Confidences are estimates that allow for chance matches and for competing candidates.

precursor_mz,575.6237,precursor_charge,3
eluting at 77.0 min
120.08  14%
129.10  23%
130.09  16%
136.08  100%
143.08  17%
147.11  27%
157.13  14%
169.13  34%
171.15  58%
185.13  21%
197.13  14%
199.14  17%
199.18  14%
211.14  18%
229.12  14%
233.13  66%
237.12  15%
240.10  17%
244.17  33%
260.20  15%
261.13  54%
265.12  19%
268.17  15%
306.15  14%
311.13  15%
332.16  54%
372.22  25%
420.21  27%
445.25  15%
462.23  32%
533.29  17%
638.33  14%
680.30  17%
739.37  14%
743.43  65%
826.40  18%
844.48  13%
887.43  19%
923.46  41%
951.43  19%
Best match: M[+15.9949]LALIDEPSTGEHAPK
How sure: 0.99
Modified residues: oxidation on M1; Monoisotopic mass: 1723.8451 Da; Precursor error: +2.4 ppm; Matched intensity: 41%; Cleavages seen: 9 of 15; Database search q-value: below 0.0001; Taxon: Caenorhabditis elegans; Residues the ladder does not order: M1-L2, I5-E7, G11-A14
Matched peaks: y_1-H2O 129.10, y_1-NH3 130.09, y_1 147.11, b_2-CH4SO 197.13, a_2 233.13, y_2 244.17, b_2 261.13, b_3-CH4SO 268.17, b_3 332.16, b_4 445.25, y_9²⁺ 462.23, y_6 638.33, y_7 739.37, y_8 826.40, y_9 923.46

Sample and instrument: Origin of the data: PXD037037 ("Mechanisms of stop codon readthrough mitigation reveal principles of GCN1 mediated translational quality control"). The study covers Caenorhabditis elegans and Homo sapiens. Proteins were subjected to digestion with trypsin. Acquisition details: instrument Q Exactive HF, fragmentation HCD.